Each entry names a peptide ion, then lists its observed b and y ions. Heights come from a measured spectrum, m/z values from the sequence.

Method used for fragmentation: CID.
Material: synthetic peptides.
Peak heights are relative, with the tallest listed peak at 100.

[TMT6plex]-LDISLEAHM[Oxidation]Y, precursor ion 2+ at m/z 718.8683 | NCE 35
(329.117,9) y2+
(343.254,2) b1+
(458.281,11) b2+
(466.175,9) y3+
(537.213,13) y4+
(554.814,43) b8++
(571.365,13) b3+
(628.331,100) b9++
(658.397,4) b4+
(666.255,4) y5+
(771.481,6) b5+
(866.371,2) y7+
(900.524,36) b6+
(971.561,43) b7+
(979.455,6) y8+
(1108.620,13) b8+

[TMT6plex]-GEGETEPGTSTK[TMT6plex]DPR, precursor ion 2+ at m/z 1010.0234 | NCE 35
(416.234,2) b2+
(473.256,1) b3+
(602.298,5) b4+
(703.346,2) b5+
(802.410,3) y13++
(832.389,21) b6+
(845.504,1) y5+
(874.441,9) b13++
(922.968,2) b14++
(932.536,7) y6+
(1187.658,17) y9+
(1417.748,3) y11+
(1603.812,1) y13+
(1747.875,100) b13+

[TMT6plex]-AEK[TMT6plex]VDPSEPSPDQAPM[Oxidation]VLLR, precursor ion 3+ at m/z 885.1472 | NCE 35
(430.250,2) b2+
(443.792,1) b4++
(501.305,100) b5++
(578.313,2) y10++
(593.348,1) b7++
(657.869,8) b8++
(670.356,2) y12++
(706.395,1) b9++
(744.444,2) y6+
(749.911,2) b10++
(826.919,2) y15++
(855.951,8) b12++
(943.539,3) y8+
(955.499,3) b14++
(1001.603,3) b5+
(1155.619,2) y10+
(1314.731,3) b8+
(1339.704,6) y12+
(1652.831,19) y15+

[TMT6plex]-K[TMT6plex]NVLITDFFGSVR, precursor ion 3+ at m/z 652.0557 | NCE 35
(274.187,2) y2+
(294.218,5) b1++
(351.239,26) b2++
(361.219,1) y3+
(400.773,54) b3++
(418.241,6) y4+
(457.315,71) b4++
(513.857,35) b5++
(564.381,17) b6++
(565.309,13) y5+
(587.428,3) b1+
(621.895,100) b7++
(627.348,1) y11++
(695.429,21) b8++
(701.471,3) b2+
(712.378,72) y6+
(768.963,16) b9++
(797.474,8) b10++
(800.539,3) b3+
(827.405,20) y7+
(840.990,16) b11++
(890.524,9) b12++
(913.624,8) b4+
(928.452,40) y8+
(1026.708,3) b5+
(1041.536,28) y9+
(1154.620,15) y10+
(1253.689,2) y11+
(1367.732,3) y12+

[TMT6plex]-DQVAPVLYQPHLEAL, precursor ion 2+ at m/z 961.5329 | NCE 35
(345.197,6) b1+
(445.266,2) y4+
(473.256,9) b2+
(572.324,17) b3+
(582.325,3) y5+
(643.361,38) b4+
(679.377,32) y6+
(725.409,9) y13++
(739.404,52) b11++
(740.414,40) b5+
(789.438,5) y14++
(795.946,41) b12++
(807.436,3) y7+
(839.482,26) b6+
(860.467,100) b13++
(895.986,68) b14++
(970.499,2) y8+
(1083.583,3) y9+
(1115.630,20) b8+
(1243.688,55) b9+
(1279.704,6) y11+
(1350.742,2) y12+